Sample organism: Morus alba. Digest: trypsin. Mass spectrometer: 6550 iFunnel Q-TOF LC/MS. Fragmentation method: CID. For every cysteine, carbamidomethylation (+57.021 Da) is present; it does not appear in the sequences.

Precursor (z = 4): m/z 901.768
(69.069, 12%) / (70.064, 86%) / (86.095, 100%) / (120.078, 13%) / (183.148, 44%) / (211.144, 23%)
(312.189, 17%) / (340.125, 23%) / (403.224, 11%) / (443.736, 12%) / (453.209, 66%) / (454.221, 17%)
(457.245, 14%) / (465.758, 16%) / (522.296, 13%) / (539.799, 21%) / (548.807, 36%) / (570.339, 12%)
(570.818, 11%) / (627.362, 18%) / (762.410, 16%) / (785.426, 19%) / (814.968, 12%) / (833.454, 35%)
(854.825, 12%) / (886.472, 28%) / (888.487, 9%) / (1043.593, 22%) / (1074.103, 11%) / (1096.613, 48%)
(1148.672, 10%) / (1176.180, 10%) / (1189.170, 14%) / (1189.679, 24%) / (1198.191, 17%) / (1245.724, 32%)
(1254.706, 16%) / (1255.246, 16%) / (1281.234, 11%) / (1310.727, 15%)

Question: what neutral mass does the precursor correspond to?
A neutral mass of 3603.043 Da follows from (m/z − 1.00728) × 4.

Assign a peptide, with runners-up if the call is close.
DSHIPVLAPLPIGFAVFVVHLATIPITGTGINPAR
Confidence in the match: confident

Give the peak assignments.
- 457.245: y4
- 570.339: y5
- 627.362: y6
- 785.426: y8
- 886.472: y9
- 443.736: y9²⁺
- 1096.613: y11
- 548.807: y11²⁺
- 1074.103: y21²⁺
- 1176.180: y23²⁺
- 1281.234: y25²⁺
- 340.125: b3
- 453.209: b4
- 762.410: b7
- 833.454: b8
- 465.758: b9²⁺
- 1043.593: b10
- 522.296: b10²⁺
- 570.818: b11²⁺
- 1310.727: b13
- 1198.191: b23²⁺
- 1254.706: b24²⁺
- 539.799: y11-H2O²⁺
- 1189.170: b23-H2O²⁺
- 1245.724: b24-H2O²⁺
- 183.148: internal IP-CO
- 211.144: internal IP
- 312.189: internal TIP
- 70.064: imm P
- 86.095: imm L/I
- 120.078: imm F
- 1189.679: b23-H2O²⁺ iso1

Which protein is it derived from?
Aquaporin PIP2-7 (L484_008370, W9RXC2, Morus notabilis), residues 192 to 226.

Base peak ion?
The peak at m/z 86.095 belongs to imm L/I, i.e. the immonium ion of leucine or isoleucine.

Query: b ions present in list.
b3, b4, b7, b8, b9, b10, b11, b13, b23 and b24.

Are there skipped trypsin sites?
No missed cleavages.